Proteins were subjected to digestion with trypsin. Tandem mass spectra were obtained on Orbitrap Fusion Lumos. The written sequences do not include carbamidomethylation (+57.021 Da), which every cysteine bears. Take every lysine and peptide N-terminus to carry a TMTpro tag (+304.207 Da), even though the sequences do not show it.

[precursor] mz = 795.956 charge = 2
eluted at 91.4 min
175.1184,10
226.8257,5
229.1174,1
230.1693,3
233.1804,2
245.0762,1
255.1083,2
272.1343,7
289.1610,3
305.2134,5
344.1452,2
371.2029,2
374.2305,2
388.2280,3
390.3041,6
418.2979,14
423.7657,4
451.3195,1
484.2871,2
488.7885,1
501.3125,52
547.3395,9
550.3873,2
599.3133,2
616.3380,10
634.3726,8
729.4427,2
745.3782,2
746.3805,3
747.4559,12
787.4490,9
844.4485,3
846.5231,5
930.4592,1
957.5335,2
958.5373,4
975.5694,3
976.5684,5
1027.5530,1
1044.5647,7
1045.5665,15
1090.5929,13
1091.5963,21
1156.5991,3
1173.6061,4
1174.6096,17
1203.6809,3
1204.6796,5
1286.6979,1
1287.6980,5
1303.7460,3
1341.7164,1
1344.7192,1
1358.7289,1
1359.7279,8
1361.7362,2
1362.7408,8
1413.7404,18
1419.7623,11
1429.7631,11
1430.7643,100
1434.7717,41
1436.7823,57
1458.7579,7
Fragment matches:
- 175.1184: y1
- 272.1343: y2-17
- 289.1610: y2
- 305.2134: intact tag
- 344.1452: internal VED
- 371.2029: y3-17
- 388.2280: y3
- 390.3041: a1
- 418.2979: b1
- 484.2871: y4-17
- 501.3125: y4
- 547.3395: b2
- 599.3133: y5-17
- 616.3380: y5
- 634.3726: b3
- 729.4427: b4-18
- 745.3782: y6
- 747.4559: b4
- 844.4485: y7
- 846.5231: b5
- 957.5335: y8
- 975.5694: b6
- 1044.5647: y9
- 1090.5929: b7
- 1173.6061: y10
- 1203.6809: b8
Assignment: LESLVEDLVNR 99%
Chemical formula: C63[13C]7H120N16[15N]2O23
Monoisotopic mass: 1589.8949 Da
Explained intensity: 34%
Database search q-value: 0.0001
Precursor neutral mass: 1589.897 Da
Stretches of unproven order: none